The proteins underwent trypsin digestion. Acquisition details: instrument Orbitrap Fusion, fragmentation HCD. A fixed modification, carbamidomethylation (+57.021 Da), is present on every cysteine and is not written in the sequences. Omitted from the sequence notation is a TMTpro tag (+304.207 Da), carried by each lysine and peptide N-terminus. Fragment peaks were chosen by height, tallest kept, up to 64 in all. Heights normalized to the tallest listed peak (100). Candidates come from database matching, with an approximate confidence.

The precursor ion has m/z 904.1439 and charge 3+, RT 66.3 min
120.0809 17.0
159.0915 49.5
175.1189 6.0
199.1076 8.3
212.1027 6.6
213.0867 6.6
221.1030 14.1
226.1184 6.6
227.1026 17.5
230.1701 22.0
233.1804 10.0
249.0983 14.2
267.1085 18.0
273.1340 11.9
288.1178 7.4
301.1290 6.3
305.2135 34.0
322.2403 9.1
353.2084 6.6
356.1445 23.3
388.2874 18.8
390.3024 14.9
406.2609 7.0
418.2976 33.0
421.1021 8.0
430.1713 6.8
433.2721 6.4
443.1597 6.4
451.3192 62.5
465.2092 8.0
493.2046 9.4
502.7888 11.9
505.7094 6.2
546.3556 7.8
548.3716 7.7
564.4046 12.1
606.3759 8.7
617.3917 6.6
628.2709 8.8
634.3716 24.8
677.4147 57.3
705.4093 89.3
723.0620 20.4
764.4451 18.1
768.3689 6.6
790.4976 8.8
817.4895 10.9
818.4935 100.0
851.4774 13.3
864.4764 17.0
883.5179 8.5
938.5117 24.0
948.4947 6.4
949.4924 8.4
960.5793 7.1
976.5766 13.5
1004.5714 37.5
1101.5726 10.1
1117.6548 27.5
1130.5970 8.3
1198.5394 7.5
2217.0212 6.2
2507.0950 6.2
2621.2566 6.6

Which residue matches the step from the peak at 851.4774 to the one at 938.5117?
The gap comes to 87.0343. The residue that fits is serine (S), residue mass 87.0320.

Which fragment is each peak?
159.0915	immonium W
199.1076	int. PE-CO
227.1026	int. PE
249.0983	int. EH-H2O
267.1085	int. EH
273.1340	int. HY-CO
288.1178	int. SEA
301.1290	int. HY
305.2135	intact tag
356.1445	int. PEE
390.3024	a1
418.2976	b1
430.1713	int. EHY
451.3192	y1
493.2046	int. PEEH
606.3759	a3
634.3716	b3
677.4147	y3
705.4093	b4
764.4451	y4
790.4976	a5
818.4935	b5
851.4774	y5
938.5117	y6
976.5766	a6
1004.5714	b6
1101.5726	y7
1117.6548	b7

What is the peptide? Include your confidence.
1. ISEAIWLPEEHYSSSPEK: 0.99